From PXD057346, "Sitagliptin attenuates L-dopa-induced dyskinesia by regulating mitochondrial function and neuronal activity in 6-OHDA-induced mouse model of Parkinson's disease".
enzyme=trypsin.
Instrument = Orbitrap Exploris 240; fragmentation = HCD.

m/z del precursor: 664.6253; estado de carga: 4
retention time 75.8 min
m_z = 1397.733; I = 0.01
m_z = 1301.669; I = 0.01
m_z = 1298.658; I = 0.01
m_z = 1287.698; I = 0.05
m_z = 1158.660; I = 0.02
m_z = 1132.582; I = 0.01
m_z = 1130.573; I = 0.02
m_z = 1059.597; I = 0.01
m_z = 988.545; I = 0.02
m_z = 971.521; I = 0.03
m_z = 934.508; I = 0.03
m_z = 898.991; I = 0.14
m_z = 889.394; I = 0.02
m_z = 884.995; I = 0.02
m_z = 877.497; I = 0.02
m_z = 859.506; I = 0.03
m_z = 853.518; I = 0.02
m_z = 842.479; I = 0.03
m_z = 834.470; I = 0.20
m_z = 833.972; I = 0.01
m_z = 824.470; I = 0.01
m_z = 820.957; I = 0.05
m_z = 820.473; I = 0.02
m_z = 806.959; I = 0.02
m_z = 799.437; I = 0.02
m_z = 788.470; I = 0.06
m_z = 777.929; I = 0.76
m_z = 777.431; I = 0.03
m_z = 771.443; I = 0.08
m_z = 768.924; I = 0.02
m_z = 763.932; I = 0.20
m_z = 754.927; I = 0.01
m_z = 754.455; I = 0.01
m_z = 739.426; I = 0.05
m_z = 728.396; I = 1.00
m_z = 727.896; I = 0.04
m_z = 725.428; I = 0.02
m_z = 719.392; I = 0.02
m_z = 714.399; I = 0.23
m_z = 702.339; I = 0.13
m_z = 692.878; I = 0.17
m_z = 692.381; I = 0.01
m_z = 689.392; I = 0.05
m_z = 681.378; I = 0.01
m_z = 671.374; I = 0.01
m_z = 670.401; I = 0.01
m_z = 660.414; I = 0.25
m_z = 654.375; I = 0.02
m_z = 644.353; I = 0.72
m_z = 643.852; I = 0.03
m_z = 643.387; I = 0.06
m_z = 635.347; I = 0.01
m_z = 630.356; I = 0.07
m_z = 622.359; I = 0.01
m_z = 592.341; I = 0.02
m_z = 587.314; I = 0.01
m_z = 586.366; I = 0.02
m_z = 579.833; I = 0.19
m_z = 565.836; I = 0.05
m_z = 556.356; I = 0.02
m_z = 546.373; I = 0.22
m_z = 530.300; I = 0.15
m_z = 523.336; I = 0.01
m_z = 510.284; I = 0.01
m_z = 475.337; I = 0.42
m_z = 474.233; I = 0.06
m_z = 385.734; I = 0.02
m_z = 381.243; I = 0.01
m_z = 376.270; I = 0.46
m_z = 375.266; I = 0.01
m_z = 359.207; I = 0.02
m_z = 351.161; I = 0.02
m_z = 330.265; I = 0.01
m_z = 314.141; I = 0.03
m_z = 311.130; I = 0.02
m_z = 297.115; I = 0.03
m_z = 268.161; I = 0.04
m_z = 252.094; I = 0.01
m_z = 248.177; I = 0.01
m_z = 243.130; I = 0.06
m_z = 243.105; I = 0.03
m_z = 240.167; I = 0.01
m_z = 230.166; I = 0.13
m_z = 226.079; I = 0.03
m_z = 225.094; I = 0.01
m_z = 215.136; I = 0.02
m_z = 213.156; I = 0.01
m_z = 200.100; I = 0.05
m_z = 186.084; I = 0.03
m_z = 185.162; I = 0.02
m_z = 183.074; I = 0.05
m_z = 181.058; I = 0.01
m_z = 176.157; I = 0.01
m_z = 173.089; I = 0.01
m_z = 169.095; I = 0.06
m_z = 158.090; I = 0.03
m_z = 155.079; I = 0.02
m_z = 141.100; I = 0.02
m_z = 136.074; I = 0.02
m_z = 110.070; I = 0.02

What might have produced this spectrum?
1) (+229.16)-EDLDK(+229.16)VEPAVIEAQNAVK(+229.16) | confident

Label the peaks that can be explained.
376.270 (y1 +K(+229.16)); 475.337 (y2 +V); 546.373 (y3 +A); 660.414 (y4 +N); 788.470 (y5 +Q); 859.506 (y6 +A); 988.545 (y7 +E); 359.207 (b1 +(+229.16)-E); 474.233 (b2 +D); 587.314 (b3 +L); 702.339 (b4 +D); 1059.597 (b5 +K(+229.16)); 530.300 (b5(2+)); 1158.660 (b6 +V); 579.833 (b6(2+)); 1287.698 (b7 +E); 644.353 (b7(2+)); 692.878 (b8(2+) +P); 728.396 (b9(2+) +A); 777.929 (b10(2+) +V); 834.470 (b11(2+) +I); 898.991 (b12(2+) +E); 934.508 (b13(2+) +A); 643.387 (y4-17); 771.443 (y5-17); 842.479 (y6-17); 971.521 (y7-17); 592.341 (y9-17(2+)); 635.347 (b7-18(2+)); 719.392 (b9-18(2+)); 768.924 (b10-18(2+)); 141.100 (int. PA-28); 158.090 (int. NA-28); 169.095 (int. PA); 185.162 (int. VI-28); 186.084 (int. NA); 200.100 (int. AQ); 213.156 (int. VI); 215.136 (int. IE-28); 243.105 (int. QN); 243.130 (int. IE); 268.161 (int. PAV); 314.141 (int. AQN); 381.243 (int. PAVI); 510.284 (int. PAVIE); 586.366 (int. LDK(+229.16)); 230.166 (whole tag)